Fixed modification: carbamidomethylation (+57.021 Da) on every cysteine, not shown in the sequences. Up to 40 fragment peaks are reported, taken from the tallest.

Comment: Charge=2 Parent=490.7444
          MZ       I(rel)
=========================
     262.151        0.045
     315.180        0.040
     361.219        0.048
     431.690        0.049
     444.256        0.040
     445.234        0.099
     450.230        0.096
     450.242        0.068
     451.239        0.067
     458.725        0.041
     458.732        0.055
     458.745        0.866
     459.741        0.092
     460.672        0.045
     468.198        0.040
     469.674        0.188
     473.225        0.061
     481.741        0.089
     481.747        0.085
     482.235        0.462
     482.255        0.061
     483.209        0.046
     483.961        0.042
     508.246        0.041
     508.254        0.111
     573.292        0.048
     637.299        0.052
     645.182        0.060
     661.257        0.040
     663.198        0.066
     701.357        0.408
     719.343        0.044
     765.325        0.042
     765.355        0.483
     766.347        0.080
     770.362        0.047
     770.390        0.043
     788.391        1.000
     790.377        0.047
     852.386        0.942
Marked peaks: {"262.15": "y2", "361.22": "y3", "444.26": "y4-CH4SO", "458.75": "parent-CH4SO(2+)", "481.74": "parent-H2O(2+)", "482.24": "parent-NH3(2+)", "508.25": "y4", "637.30": "y5", "701.36": "y7-CH4SO", "719.34": "b7", "765.36": "y7", "788.39": "y8-CH4SO", "852.39": "y8"}
Best match: KSGAEM(ox)VSR
P(correct): 99%
Elemental formula: C38H69N13O15S; Theoretical neutral mass: 979.4757 Da; Error: -1.5 ppm; Matched intensity: 73%; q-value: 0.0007; Species: Candidatus Lokiarchaeum; Neutral mass: 979.474 Da; Order not fixed by the main ion series: G3-A4, S8-R9

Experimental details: Species of origin: Candidatus Lokiarchaeum ossiferum. Sample details: material: formaldehyde-crosslinked cell lysate; treatment: anti-Lokiactin antibody pull-down; extract: immunoprecipitation, on-bead digest. Proteins were subjected to digestion with trypsin. Spectra from timsTOF HT.